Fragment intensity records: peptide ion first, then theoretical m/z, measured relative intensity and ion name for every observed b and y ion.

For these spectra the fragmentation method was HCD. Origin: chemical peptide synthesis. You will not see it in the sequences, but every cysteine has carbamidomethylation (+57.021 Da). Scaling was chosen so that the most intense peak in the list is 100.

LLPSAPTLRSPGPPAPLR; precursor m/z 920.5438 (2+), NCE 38
-----
#1 175.1190/71 (y1)
#2 227.1754/25 (b2)
#3 385.2558/22 (y3)
#4 524.3065/5 (y10++)
#5 580.8486/11 (y11++)
#6 631.3724/4 (y12++)
#7 650.3984/22 (y6)
#8 679.8988/25 (y13++)
#9 680.3978/11 (b7)
#10 707.4199/14 (y7)
#11 715.4174/9 (y14++)
#12 776.9459/3 (b16++)
#13 804.4727/89 (y8)
#14 807.4597/100 (y16++)
#15 864.0018/20 (y17++)
#16 891.5047/58 (y9)
#17 949.5829/10 (b9)
#18 1036.6150/4 (b10)
#19 1190.6892/5 (b12)
#20 1455.8318/4 (b15)
-----

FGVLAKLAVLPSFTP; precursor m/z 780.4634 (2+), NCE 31
-----
#1 116.0706/73 (y1)
#2 205.0972/15 (b2)
#3 217.1183/67 (y2)
#4 304.1656/50 (b3)
#5 417.2496/15 (b4)
#6 488.2867/20 (b5)
#7 548.2715/32 (y5)
#8 661.3555/14 (y6)
#9 729.4658/22 (b7)
#10 800.5029/25 (b8)
#11 899.5713/67 (b9)
#12 1012.6553/100 (b10)
#13 1196.7401/14 (b12)
#14 1343.8086/12 (b13)
-----

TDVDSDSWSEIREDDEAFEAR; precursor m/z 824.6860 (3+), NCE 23
-----
#1 175.1190/2 (y1)
#2 217.0819/47 (b2)
#3 246.1561/5 (y2)
#4 316.1503/18 (b3)
#5 431.1772/14 (b4)
#6 518.2093/4 (b5)
#7 522.2671/1 (y4)
#8 593.3042/1 (y5)
#9 619.2758/10 (y10++)
#10 633.2362/4 (b6)
#11 675.8179/8 (y11++)
#12 720.2682/2 (b7)
#13 722.3468/5 (y6)
#14 740.3392/7 (y12++)
#15 783.8552/24 (y13++)
#16 837.3737/2 (y7)
#17 876.8948/20 (y14++)
#18 920.4108/29 (y15++)
#19 977.9243/25 (y16++)
#20 1021.4403/52 (y17++)
#21 1078.9537/100 (y18++)
#22 1128.4880/60 (y19++)
#23 1186.0015/6 (y20++)
-----

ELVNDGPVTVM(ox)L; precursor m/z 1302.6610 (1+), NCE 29
-----
#1 243.1339/26 (b2)
#2 279.1373/100 (y2)
#3 342.2024/13 (b3)
#4 378.2057/35 (y3)
#5 479.2534/44 (y4)
#6 571.2722/43 (b5)
#7 628.2937/26 (b6)
#8 675.3746/100 (y6)
#9 725.3464/18 (b7)
#10 732.3961/59 (y7)
#11 824.4149/23 (b8)
#12 925.4625/16 (b9)
#13 961.4659/26 (y9)
-----